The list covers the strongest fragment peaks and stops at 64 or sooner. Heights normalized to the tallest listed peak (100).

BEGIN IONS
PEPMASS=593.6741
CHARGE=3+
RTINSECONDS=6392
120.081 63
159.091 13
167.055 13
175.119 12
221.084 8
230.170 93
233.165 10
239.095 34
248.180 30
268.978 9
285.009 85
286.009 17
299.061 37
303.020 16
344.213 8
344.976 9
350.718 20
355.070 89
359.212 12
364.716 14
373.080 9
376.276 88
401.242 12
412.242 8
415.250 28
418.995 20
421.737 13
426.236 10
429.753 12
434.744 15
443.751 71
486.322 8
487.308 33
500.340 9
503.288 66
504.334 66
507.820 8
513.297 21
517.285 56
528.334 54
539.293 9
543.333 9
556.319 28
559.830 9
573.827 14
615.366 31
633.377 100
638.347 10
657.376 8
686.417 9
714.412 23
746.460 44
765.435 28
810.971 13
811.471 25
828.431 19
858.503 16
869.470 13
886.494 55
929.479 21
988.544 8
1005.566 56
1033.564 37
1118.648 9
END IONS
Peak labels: 376.276 = y1, 504.334 = y2, 633.377 = y3, 746.460 = y4, 364.716 = b5++, 886.494 = b7, 443.751 = b7++, 1033.564 = b8, 517.285 = b8++, 573.827 = b9++, 638.347 = b10++, 486.322 = y2-H2O, 487.308 = y2-NH3, 615.366 = y3-H2O, 513.297 = b3-NH3, 869.470 = b7-NH3, 434.744 = b7-H2O++, 858.503 = a7, 1005.566 = a8, 120.081 = Imm-F, 230.170 = tag ion
Peptide matches:
#1 [TMT6plex]-RGSPTTGFIEQK[TMT6plex], probability 0.99
Molecular formula: C73[13C]8H133N19[15N]2O23
Error: -4.9 ppm
Protein: Protein FAM83H (FAM83H, Q6ZRV2)
Location: 890-901
Taxon: Homo sapiens
Precursor neutral mass: 1778.000 Da
Order not shown by the fragments: R1-T5, T6-G7

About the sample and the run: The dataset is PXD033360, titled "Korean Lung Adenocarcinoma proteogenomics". Sample origin: Homo sapiens. Experimental condition: material: lung tissue; clinical group: never-smoker lung adenocarcinoma without EGFR or ALK alteration; extract: tryptic peptides, high-pH reversed-phase fraction, global proteome; fraction: 23. Enzymatic digestion was performed using trypsin. MS/MS on Q Exactive, fragmentation by HCD.